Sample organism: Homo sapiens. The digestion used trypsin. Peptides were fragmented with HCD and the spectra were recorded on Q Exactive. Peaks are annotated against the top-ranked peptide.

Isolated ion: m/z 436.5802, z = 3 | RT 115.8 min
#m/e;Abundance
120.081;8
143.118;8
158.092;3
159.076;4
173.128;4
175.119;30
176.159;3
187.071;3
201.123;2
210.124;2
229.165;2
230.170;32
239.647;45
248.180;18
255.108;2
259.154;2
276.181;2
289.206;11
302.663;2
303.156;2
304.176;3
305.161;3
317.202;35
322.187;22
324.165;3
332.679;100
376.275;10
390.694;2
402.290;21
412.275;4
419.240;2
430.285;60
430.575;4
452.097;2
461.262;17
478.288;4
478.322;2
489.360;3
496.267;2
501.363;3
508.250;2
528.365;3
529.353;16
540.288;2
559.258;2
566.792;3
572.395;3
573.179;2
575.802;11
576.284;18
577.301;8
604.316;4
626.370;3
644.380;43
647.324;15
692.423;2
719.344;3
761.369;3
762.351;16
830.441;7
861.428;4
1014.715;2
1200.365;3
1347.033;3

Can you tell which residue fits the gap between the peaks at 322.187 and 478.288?
The spacing comes out at 156.101. That corresponds to arginine (R), residue mass 156.101.

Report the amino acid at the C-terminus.
Arginine, R.

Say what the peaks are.
m/z 175.119: y1
m/z 322.187: y2
m/z 478.288: y3
m/z 239.647: y3^2
m/z 332.679: y5^2
m/z 496.267: y8^2
m/z 317.202: b1
m/z 430.285: b2
m/z 529.353: b3
m/z 644.380: b4
m/z 830.441: b6
m/z 158.092: y1-NH3
m/z 304.176: y2-H2O
m/z 305.161: y2-NH3
m/z 461.262: y3-NH3
m/z 576.284: y4-NH3
m/z 647.324: y5-NH3
m/z 324.165: y5-NH3^2
m/z 761.369: y6-H2O
m/z 762.351: y6-NH3
m/z 861.428: y7-NH3
m/z 412.275: b2-H2O
m/z 626.370: b4-H2O
m/z 289.206: a1
m/z 402.290: a2
m/z 501.363: a3
m/z 430.575: precursor-H2O^3
m/z 159.076: int DA-CO
m/z 187.071: int DA
m/z 120.081: Imm-F
m/z 230.170: whole tag

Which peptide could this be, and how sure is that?
#1 (tmt)-SLVDADRFR (almost certain)

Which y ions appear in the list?
y1, y2, y3, y5 and y8.

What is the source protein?
Gasdermin-B (GSDMB, Q8TAX9), residues 27 to 35.

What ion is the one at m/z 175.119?
You are looking at y1 at m/z 175.119, which corresponds to the last residue (R), charge 1+.

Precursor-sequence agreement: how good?
Since the calculated m/z is 436.5805, the error works out to -0.7 ppm.